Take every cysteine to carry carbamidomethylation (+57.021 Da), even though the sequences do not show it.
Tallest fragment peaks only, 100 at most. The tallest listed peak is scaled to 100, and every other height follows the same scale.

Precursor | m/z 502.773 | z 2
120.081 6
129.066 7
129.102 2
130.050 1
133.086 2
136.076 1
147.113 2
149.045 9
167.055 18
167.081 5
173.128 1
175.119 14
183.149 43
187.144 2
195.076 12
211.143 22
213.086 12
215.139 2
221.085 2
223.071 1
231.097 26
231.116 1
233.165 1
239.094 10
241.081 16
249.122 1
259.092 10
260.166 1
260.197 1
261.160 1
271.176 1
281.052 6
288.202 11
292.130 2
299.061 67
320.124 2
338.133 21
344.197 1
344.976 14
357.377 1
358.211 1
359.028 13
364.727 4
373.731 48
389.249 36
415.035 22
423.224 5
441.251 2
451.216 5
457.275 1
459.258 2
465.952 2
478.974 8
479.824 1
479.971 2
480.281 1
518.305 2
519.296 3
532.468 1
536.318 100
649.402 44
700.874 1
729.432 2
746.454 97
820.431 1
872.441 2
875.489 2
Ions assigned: 175.119: y1, 288.202: y2, 389.249: y3, 536.318: y4, 649.402: y5, 746.454: y6, 373.731: y6++, 875.489: y7, 259.092: b2, 271.176: y2-NH3, 518.305: y4-H2O, 519.296: y4-NH3, 729.432: y6-NH3, 364.727: y6-H2O++, 241.081: b2-H2O, 338.133: b3-H2O, 451.216: b4-H2O, 231.097: a2, 183.149: internal PL-CO, 187.144: internal TL-CO, 211.143: internal PL, 215.139: internal TL, 233.165: internal LF-CO, 249.122: internal FT, 261.160: internal LF, 358.211: internal PLF, 459.258: internal PLFT, 120.081: immonium F
Peptide candidates:
1. EQ[+0.9840]PLFTLR: 99%
Modified residues: deamidation on Q2
Monoisotopic mass: 1003.5338 Da
Explained intensity: 68%
From protein: Akirin-2 (AKIRIN2, Q53H80)
Position in protein: 139-146
Organism: Homo sapiens
Observed mass: 1003.531 Da
Order taken from the database: none

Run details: The specimen is from Homo sapiens. Peptides were generated by digestion with trypsin. Method used for fragmentation: HCD.